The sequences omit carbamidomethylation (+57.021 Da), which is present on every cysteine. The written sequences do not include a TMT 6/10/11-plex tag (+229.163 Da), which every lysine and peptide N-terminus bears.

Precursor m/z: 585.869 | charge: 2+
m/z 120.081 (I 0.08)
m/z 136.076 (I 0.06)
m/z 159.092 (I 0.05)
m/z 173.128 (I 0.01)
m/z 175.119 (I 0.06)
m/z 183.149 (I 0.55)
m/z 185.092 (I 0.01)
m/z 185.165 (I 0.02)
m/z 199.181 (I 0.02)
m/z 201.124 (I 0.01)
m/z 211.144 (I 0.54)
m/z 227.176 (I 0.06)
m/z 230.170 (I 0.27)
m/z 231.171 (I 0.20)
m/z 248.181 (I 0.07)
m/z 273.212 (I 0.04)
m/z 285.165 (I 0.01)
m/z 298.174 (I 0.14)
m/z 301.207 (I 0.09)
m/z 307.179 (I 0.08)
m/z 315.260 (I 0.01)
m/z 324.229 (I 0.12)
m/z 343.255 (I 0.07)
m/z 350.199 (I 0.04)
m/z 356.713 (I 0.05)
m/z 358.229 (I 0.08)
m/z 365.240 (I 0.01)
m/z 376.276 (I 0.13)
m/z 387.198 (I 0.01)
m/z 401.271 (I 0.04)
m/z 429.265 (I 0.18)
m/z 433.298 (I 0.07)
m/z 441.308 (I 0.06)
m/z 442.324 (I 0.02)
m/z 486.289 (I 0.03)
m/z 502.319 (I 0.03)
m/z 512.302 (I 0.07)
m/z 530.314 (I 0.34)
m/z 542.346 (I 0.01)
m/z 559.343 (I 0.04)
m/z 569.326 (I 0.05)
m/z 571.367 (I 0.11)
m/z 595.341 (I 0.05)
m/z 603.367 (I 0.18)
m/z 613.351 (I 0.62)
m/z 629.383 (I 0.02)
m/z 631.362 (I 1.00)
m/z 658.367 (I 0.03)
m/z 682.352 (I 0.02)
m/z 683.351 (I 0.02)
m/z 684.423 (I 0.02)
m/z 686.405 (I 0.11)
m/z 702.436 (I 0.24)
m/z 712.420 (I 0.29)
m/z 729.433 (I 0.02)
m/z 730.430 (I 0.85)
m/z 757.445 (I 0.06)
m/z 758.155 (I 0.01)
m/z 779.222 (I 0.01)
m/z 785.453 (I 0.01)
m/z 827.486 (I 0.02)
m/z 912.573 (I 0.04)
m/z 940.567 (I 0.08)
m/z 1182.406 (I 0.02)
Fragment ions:
231.17: y2
441.31: y4
301.21: b1
358.23: b2
429.27: b3
530.31: b4
631.36: b5
730.43: b6
827.49: b7
940.57: b8
512.30: b4-H2O
613.35: b5-H2O
712.42: b6-H2O
273.21: a1
401.27: a3
502.32: a4
603.37: a5
702.44: a6
912.57: a8
173.13: internal TV-CO
183.15: internal PL-CO
199.18: internal LL-CO
201.12: internal TV
211.14: internal PL
227.18: internal LL
298.17: internal TVP
324.23: internal PLL
230.17: cleaved tag
Sequence: AGATTVPLLV (very high)
Formula: C51[13C]4H96N11[15N]O15; Theoretical neutral mass: 1169.7223 Da; Matched intensity: 81%; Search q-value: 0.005; Protein match: Diacylglycerol kinase alpha (DGKA, P23743); Location: 183-192; Taxon: Homo sapiens; Neutral mass: 1169.723 Da; Order not fixed by the main ion series: L9-V10

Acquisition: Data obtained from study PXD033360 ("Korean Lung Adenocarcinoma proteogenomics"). Origin (species): Homo sapiens. Recorded for this sample: material: lung tissue; clinical group: never-smoker lung adenocarcinoma without EGFR or ALK alteration; extract: tryptic peptides, high-pH reversed-phase fraction, global proteome; fraction: 6. For digestion, trypsin was used. Fragmentation was carried out by HCD, with Q Exactive as the instrument.